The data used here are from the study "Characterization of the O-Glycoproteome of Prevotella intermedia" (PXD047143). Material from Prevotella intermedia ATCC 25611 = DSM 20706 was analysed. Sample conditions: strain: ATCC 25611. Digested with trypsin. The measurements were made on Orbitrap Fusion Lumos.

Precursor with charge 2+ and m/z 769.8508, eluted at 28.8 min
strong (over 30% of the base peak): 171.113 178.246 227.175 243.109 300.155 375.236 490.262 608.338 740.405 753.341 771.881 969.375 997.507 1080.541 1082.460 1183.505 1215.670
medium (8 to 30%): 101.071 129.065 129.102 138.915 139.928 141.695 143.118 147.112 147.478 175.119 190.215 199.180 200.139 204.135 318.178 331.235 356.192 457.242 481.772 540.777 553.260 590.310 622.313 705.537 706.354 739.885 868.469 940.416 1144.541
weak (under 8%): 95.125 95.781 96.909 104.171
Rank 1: unknown
Precursor neutral mass: 1537.687 Da